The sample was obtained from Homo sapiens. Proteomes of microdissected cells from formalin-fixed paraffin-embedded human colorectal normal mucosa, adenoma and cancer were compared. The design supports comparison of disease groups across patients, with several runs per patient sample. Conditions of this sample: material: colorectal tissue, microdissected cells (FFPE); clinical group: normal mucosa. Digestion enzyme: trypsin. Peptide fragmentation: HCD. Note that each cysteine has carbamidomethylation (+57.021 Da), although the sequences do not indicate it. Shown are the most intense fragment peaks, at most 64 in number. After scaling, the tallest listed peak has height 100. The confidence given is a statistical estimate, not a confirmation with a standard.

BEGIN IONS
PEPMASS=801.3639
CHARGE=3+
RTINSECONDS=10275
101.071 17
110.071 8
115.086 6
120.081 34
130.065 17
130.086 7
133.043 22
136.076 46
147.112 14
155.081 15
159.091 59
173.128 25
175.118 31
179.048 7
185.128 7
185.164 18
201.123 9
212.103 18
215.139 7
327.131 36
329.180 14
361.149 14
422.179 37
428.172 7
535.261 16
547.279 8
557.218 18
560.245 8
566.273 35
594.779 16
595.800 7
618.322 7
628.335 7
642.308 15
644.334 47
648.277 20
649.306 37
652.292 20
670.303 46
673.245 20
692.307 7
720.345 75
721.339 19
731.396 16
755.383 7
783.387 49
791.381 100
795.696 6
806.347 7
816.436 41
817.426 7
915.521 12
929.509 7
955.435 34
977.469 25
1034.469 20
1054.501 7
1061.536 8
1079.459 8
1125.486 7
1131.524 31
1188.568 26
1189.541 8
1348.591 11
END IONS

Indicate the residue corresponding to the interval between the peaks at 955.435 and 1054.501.
The two peaks differ by 99.066; this matches valine (V), residue mass 99.068.

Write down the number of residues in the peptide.
A total of 23 residues.

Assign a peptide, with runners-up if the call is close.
{"PGGDTELIGDVCGPGWAANISCR": "almost certain, 99%"}

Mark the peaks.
{"y7": 791.381, "y6": 720.345, "Imm-W": 159.091, "b8": 783.387, "b7": 670.303, "y5": 649.306, "y3": 422.179, "b4": 327.131, "y10^2": 566.273, "b10": 955.435, "y10": 1131.524, "y1": 175.118, "y11": 1188.568, "y8": 977.469, "IS-28 internal": 173.128, "Imm-C(cam)": 133.043, "b7-18": 652.292, "y9": 1034.469, "b3": 212.103, "b6": 557.218, "y4": 535.261, "y11^2": 594.779, "a7": 642.308, "b2": 155.081, "y12": 1348.591, "IS internal": 201.123, "b5": 428.172, "b11": 1054.501, "parent-17^3": 795.696}

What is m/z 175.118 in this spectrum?
Identity of m/z 175.118: y1 - the last residue (R), charge 1+.

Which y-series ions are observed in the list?
y1, y3, y4, y5, y6, y7, y8, y9, y10, y11 and y12.

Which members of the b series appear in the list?
b2, b3, b4, b5, b6, b7, b8, b10 and b11.